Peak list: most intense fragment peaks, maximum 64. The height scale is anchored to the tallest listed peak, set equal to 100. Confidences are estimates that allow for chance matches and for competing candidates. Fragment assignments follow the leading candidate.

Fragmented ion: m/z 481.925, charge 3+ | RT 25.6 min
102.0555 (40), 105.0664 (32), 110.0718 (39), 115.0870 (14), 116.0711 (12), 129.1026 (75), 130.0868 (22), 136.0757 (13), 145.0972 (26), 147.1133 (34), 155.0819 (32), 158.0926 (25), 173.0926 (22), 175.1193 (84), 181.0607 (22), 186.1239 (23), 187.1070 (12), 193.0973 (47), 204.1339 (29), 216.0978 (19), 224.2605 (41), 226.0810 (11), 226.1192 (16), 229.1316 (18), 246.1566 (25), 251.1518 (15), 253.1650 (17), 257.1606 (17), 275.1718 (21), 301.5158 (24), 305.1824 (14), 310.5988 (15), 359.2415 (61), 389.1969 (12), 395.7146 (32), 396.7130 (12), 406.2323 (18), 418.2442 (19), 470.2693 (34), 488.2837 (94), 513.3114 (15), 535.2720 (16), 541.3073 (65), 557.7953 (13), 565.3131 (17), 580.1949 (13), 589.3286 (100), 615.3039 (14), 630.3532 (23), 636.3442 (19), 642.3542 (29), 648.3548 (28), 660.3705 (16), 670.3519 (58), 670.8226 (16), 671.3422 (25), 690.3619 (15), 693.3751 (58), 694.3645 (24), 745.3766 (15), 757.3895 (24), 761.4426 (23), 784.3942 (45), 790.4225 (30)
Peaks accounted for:
- 175.12: y1+
- 246.16: y2+
- 359.24: y3+
- 488.28: y4+
- 589.33: y5+
- 660.37: y6+
- 470.27: b4+
- 541.31: b5+
- 670.35: b6+
- 784.39: b7+
- 158.09: y1-NH3+
- 229.13: y2-NH3+
- 642.35: y6-H2O+
- 757.39: y7-NH3+
- 253.17: b2-NH3+
- 513.31: a5+
- 102.06: imm(E)
Candidates, best first:
- LREAAENATELAR (99%)
PTMs: none
Calculated monoisotopic mass: 1442.7478 Da
Intensity explained: 41%
Bonds covered: 9 of 12
Measured neutral mass: 1442.753 Da
Order taken from the database: L1-A4
Likely co-fragmented peptide: SQDSEHLLETTGK [z=3] - y1+ 147.11, y2+ 204.13, b2+ 216.10, y3+ 305.18, y4+ 406.23, y5+ 535.27, y6+ 648.35, y7+ 761.44

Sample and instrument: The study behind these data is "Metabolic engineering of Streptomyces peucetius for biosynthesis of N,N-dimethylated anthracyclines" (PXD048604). Organism of origin: Streptomyces peucetius subsp. caesius. Cleaved with trypsin. Instrument: Q Exactive HF (fragmentation by HCD).